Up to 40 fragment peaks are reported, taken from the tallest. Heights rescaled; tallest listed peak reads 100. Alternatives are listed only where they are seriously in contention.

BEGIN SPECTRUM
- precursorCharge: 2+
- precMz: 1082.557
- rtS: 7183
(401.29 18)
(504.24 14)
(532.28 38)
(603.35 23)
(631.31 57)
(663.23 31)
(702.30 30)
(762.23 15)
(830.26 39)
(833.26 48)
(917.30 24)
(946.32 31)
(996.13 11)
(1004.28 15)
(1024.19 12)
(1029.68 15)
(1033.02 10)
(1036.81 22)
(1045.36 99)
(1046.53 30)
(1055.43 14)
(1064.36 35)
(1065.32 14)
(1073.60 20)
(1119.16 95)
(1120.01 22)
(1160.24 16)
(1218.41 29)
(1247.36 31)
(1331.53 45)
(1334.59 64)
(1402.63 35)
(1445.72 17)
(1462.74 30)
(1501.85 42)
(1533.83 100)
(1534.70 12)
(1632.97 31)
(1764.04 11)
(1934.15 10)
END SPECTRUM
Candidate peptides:
#1 (+229.16)-GNMVAQSSDVIAVC(+57.02)QSLR - high
Theoretical neutral mass: 2163.0979 Da; Matched intensity: 79%; Backbone bonds with an ion: 12 of 17; Protein match: MMS19 nucleotide excision repair protein homolog (MMS19, Q96T76); Observed mass: 2163.099 Da; Residues whose order the peaks leave open: G1-N2, C14-R18
Peaks accounted for: 401.29 b2 | 504.24 a3 | 532.28 b3 | 603.35 a4 | 631.31 b4 | 663.23 y5 | 702.30 b5 | 762.23 y6 | 830.26 b6 | 833.26 y7 | 917.30 b7 | 946.32 y8 | 1004.28 b8 | 1045.36 y9 | 1046.53 y9 isotope | 1073.60 p-H2O 2+ | 1160.24 y10 | 1218.41 b10 | 1247.36 y11 | 1331.53 b11 | 1334.59 y12 | 1402.63 b12 | 1445.72 y13-NH3 | 1462.74 y13 | 1501.85 b13 | 1533.83 y14 | 1534.70 y14 isotope | 1632.97 y15 | 1764.04 y16

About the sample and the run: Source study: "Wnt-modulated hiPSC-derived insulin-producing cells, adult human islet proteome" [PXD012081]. The sample originates from Homo sapiens. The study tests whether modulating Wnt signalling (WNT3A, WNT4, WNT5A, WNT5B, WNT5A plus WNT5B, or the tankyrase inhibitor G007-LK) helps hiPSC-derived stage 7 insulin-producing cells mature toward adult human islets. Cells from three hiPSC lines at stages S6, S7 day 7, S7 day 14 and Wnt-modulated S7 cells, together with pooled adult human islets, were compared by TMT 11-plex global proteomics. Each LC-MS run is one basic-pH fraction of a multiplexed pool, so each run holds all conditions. Recorded for this sample: run type: fraction series; material: hiPSC-derived pancreatic endocrine cells and adult pancreatic islets (mixed in TMT pool); extract: basic pH reversed-phase peptide fraction. Peptides were produced with trypsin as the protease. How were the spectra acquired? On Orbitrap Fusion, using CID. Fragment masses are of low resolution, good to about 0.5 m/z.